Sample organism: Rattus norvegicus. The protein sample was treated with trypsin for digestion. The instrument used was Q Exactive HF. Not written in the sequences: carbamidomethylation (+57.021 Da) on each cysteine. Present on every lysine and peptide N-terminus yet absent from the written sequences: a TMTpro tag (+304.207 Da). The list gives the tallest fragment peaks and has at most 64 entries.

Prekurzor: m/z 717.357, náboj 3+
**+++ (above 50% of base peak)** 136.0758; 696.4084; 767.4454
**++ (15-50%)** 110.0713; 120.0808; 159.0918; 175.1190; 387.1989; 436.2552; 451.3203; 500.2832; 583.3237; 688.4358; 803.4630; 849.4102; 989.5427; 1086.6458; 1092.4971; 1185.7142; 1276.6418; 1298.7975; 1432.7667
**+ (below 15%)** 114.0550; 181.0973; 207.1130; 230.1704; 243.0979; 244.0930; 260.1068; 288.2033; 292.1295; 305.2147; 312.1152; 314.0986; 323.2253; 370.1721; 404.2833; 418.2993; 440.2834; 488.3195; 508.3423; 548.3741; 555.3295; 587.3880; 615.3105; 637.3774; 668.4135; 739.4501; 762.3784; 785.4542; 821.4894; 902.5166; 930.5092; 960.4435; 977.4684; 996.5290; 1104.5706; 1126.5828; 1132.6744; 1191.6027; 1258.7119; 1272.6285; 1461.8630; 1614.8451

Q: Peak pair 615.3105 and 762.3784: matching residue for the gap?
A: The residue matching the gap of 147.0679 is phenylalanine (F), residue mass 147.0684.

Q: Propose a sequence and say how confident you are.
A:
#1 MFLAYQDQSFDIPDR - firm

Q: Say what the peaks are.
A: Imm-F 120.0808; Imm-Y 136.0758; y1 175.1190; QD internal 244.0930; YQ internal 292.1295; cleaved tag 305.2147; y3-NH3 370.1721; y3 387.1989; b1 436.2552; y4 500.2832; a2 555.3295; b2 583.3237; y5 615.3105; a3 668.4135; b3 696.4084; a4 739.4501; y6 762.3784; b4 767.4454; y7 849.4102; a5 902.5166; b5 930.5092; y8-NH3 960.4435; y8 977.4684; y9 1092.4971